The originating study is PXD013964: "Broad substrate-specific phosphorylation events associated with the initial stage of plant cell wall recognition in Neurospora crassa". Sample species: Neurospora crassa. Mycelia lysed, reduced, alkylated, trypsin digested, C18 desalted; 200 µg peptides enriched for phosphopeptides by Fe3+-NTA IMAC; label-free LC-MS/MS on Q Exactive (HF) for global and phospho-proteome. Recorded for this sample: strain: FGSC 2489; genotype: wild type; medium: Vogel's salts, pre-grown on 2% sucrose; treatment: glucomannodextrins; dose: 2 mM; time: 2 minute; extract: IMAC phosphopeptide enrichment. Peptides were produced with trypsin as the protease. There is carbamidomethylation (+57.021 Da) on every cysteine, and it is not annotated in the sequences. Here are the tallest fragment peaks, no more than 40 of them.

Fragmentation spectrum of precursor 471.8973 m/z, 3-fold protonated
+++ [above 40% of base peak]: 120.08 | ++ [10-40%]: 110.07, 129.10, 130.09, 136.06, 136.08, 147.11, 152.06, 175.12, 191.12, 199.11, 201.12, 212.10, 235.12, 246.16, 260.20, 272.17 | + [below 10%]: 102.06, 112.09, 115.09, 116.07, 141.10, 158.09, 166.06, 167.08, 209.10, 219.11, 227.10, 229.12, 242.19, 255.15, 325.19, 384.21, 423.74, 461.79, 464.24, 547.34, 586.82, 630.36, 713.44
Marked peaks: y1 (147.11), y2 (260.20), y7 (630.36), y8 2+ (384.21), b2 (219.11), y1-H2O (129.10), y1-NH3 (130.09), y2-H2O (242.19), a2 (191.12), internal-PE-CO (199.11), internal-PE (227.10), imm. E (102.06), imm. H (110.07), imm. F (120.08)
Proposed peptide: FAPESDHGANAGLK
Confidence: 90%
Modifications: none | Calculated mass: 1412.6684 Da | Error: +1.2 ppm | Share of listed intensity explained: 55% | Bonds covered: 5 of 13 | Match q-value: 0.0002 | Protein's organism: Neurospora crassa